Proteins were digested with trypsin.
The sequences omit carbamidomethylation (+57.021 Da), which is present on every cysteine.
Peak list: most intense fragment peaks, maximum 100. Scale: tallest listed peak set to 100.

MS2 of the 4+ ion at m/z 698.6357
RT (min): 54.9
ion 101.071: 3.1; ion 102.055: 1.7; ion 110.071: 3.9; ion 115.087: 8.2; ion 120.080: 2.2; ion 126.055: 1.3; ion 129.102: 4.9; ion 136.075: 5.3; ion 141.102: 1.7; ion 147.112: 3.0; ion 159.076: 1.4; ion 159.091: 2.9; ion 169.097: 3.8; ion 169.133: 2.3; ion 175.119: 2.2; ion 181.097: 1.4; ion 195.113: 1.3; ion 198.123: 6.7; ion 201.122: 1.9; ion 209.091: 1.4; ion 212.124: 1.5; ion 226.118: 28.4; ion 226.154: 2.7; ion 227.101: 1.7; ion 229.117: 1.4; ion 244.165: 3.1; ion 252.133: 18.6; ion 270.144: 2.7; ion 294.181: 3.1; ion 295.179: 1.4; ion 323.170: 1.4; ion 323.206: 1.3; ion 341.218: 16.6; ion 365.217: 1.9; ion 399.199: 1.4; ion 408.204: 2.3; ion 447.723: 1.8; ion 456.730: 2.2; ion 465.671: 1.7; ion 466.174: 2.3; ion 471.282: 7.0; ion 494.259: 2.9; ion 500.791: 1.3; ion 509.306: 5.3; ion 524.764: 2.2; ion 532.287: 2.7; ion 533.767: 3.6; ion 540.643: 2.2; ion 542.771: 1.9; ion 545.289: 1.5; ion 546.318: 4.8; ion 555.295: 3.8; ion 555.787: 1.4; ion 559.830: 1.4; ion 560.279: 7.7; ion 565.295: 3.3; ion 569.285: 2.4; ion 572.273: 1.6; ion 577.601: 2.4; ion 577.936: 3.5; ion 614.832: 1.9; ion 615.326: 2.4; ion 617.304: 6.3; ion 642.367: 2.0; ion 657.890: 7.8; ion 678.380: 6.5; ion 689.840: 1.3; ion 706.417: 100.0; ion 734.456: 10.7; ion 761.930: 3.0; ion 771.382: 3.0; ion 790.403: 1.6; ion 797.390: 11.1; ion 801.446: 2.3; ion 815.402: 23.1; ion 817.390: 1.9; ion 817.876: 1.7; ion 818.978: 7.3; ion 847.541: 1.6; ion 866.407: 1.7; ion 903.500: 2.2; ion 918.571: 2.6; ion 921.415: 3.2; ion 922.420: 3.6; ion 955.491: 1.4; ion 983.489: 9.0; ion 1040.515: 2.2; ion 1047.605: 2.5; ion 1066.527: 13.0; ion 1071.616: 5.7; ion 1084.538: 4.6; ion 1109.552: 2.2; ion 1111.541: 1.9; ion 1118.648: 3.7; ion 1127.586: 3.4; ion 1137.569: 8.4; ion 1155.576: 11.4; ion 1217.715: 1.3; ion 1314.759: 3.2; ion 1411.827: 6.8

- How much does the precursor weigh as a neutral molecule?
  2790.514 Da = 4 × (m/z − 1.00728).

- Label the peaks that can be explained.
  147.11 [y1] | 244.17 [y2] | 341.22 [y3] | 509.31 [y5] | 734.46 [y7] | 847.54 [y8] | 918.57 [y9] | 1047.61 [y10] | 1118.65 [y11] | 559.83 [y11^2+] | 1217.72 [y12] | 1314.76 [y13] | 657.89 [y13^2+] | 1411.83 [y14] | 706.42 [y14^2+] | 471.28 [y14^3+] | 818.98 [y16^2+] | 546.32 [y16^3+] | 209.09 [b2] | 560.28 [b5] | 617.30 [b6] | 815.40 [b8] | 408.20 [b8^2+] | 456.73 [b9^2+] | 983.49 [b10] | 1084.54 [b11] | 542.77 [b11^2+] | 1155.58 [b12] | 129.10 [y1-H2O] | 226.15 [y2-H2O] | 323.21 [y3-H2O] | 761.93 [y15-NH3^2+] | 797.39 [b8-H2O] | 399.20 [b8-H2O^2+] | 447.72 [b9-H2O^2+] | 1066.53 [b11-H2O] | 533.77 [b11-H2O^2+] | 1137.57 [b12-H2O] | 569.29 [b12-H2O^2+] | 181.10 [a2] | 532.29 [a5] | 955.49 [a10] | 1127.59 [a12] | 141.10 [PA-CO internal] | 169.10 [PA internal] | 195.11 [PP internal] | 198.12 [PQ-CO internal] | 226.12 [PQ internal] | 252.13 [TPA-H2O internal] | 270.14 [TPA internal] | 294.18 [PPV internal] | 323.17 [PQP internal] | 365.22 [PPVA internal] | 494.26 [PPVAE internal] | 565.30 [PPVAEA internal] | 101.07 [immonium Q] | 102.06 [immonium E] | 110.07 [immonium H] | 295.18 [PPV internal isotope]

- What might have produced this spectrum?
  #1 [-17.0265]-QPTLHGPTPATAPQPPVAEALPKPAPPK (high, 99%)

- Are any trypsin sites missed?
  It has none.

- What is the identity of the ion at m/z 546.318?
  The ion y16^3+ gives the peak at m/z 546.318; it corresponds to the last 16 residues (PQPPVAEALPKPAPPK), charge 3+.

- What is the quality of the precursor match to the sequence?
  The theoretical value, m/z 698.6340, yields a relative error of +2.4 ppm.

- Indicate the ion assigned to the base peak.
  m/z 706.417: y14^2+, the last 14 residues (PPVAEALPKPAPPK), charge 2+.